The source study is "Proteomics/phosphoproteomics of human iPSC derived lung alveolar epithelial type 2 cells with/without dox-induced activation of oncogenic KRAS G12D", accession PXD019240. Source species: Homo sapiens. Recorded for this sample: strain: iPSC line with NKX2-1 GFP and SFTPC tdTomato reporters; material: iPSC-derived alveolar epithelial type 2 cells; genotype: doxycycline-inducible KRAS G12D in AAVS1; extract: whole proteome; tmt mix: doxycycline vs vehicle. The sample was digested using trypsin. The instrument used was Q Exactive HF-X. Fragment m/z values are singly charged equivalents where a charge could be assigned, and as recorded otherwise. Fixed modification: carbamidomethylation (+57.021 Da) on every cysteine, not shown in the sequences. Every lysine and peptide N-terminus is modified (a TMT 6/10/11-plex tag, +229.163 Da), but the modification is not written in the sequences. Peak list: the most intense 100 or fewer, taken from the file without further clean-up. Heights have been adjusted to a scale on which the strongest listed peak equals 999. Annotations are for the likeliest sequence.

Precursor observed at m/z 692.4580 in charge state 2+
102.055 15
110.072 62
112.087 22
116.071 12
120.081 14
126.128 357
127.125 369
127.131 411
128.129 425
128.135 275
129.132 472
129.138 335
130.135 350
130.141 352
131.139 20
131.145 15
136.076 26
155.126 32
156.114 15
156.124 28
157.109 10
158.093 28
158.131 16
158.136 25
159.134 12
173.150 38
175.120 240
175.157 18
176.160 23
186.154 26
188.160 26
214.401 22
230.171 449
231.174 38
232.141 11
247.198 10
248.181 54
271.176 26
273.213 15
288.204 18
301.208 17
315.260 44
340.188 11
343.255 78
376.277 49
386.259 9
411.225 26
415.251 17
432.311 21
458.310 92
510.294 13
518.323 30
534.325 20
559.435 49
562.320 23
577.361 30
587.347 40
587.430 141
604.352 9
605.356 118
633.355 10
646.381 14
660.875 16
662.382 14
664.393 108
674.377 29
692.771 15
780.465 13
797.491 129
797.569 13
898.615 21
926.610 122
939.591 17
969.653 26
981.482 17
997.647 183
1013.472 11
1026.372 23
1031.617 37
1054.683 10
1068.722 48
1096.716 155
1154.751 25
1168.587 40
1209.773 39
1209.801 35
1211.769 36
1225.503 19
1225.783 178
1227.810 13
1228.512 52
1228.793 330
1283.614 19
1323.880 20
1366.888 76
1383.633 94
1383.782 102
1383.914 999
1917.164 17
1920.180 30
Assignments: 175.120 (y1 +R); 288.204 (y2 +L); 458.310 (y4 +AV); 587.347 (y5 +E); 797.491 (y7 +PL); 587.430 (b1 +K); 797.569 (b3 +PL); 926.610 (b4 +E); 997.647 (b5 +A); 1096.716 (b6 +V); 1209.801 (b7 +L); 157.109 (y1-18); 158.093 (y1-17); 271.176 (y2-17); 780.465 (y7-17); 559.435 (a1); 898.615 (a4); 969.653 (a5); 1068.722 (a6); 1383.914 (p); 340.188 (int(PLE)); 411.225 (int(PLEA)); 510.294 (int(PLEAV)); 102.055 (imm E); 112.087 (imm R-17); 230.171 (cleaved tag); 126.128 (reporter ion); 127.125 (reporter ion); 127.131 (reporter ion); 128.129 (reporter ion); 128.135 (reporter ion); 129.132 (reporter ion); 129.138 (reporter ion); 130.135 (reporter ion); 130.141 (reporter ion); 131.139 (reporter ion); 131.145 (reporter ion); 231.174 (cleaved tag isotope)
Candidate: KPLEAVLR - 95%
Molecular formula: C58[13C]8H116N14[15N]2O15 | Mass error: -0.0 ppm | Share of listed intensity explained: 73% | Protein's organism: Homo sapiens | Precursor neutral mass: 1382.901 Da